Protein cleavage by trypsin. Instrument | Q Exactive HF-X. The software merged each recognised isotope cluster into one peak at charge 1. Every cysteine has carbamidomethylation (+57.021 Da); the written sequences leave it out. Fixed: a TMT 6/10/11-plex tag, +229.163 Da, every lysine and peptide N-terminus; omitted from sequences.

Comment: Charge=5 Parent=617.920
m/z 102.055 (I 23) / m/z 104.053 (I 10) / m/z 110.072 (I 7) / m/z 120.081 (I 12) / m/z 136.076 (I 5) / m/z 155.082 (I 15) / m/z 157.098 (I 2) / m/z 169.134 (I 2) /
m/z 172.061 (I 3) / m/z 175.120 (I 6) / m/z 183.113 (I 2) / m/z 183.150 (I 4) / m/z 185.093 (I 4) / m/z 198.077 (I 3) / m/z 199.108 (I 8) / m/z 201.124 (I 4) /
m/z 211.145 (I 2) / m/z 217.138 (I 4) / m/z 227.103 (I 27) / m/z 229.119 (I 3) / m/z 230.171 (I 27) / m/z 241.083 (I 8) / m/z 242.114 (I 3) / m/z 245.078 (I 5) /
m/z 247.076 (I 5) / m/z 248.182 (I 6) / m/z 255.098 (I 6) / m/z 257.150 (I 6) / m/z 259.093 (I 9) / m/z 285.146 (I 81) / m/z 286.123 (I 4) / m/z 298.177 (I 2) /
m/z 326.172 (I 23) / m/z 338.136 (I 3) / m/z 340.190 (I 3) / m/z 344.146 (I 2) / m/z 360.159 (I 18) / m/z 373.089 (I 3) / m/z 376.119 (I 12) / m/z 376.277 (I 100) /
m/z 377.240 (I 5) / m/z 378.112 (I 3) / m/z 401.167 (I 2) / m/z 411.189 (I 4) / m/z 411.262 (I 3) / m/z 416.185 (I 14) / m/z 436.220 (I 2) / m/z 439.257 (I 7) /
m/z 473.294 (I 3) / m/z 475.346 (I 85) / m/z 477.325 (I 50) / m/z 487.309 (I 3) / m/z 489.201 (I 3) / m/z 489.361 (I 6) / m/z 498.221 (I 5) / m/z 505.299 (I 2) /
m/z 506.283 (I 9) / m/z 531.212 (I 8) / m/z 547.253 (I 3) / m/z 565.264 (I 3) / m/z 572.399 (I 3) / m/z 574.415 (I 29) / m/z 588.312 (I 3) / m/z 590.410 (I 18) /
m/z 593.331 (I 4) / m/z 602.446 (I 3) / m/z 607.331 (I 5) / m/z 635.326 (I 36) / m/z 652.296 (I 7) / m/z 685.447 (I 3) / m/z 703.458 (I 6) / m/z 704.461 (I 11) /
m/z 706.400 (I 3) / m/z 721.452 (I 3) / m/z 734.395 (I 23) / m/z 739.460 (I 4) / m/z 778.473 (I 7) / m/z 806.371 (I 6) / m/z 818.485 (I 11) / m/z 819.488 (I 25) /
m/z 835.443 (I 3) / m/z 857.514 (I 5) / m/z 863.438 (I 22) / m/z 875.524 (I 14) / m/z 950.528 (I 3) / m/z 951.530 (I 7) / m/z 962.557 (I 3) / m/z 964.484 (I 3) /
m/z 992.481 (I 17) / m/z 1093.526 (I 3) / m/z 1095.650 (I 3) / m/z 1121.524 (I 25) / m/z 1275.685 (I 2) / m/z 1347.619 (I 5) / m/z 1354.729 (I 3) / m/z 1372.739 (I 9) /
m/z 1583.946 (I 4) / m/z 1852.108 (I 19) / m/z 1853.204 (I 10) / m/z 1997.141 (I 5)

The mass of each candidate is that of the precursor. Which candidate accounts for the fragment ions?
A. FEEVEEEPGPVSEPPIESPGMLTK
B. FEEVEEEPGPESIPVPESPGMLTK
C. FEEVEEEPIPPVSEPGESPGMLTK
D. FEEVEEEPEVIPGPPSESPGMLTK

Answer D: FEEVEEEPEVIPGPPSESPGMLTK.

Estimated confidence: 99%
Interpreted peaks: 102.055 (immonium E), 104.053 (immonium M), 120.081 (immonium F), 230.171 (intact tag), 242.114 (internal-SPG), 286.123 (internal-PGM), 326.172 (internal-PEV), 376.277 (y1), 377.240 (b1), 401.167 (internal-PSES), 411.189 (internal-PPSE), 436.220 (internal-PGPPS), 439.257 (internal-PEVI), 477.325 (y2), 498.221 (internal-PPSES), 506.283 (b2), 565.264 (internal-PGPPSE), 572.399 (y3-H2O), 590.410 (y3), 593.331 (internal-PEVIPG), 607.331 (a3), 635.326 (b3), 706.400 (a4), 721.452 (y4), 734.395 (b4), 778.473 (y5), 835.443 (a5), 857.514 (y6-H2O), 863.438 (b5), 875.524 (y6), 962.557 (y7), 964.484 (a6), 992.481 (b6), 1093.526 (a7), 1121.524 (b7), 1275.685 (y10), 1347.619 (b9), 1354.729 (y11-H2O), 1372.739 (y11)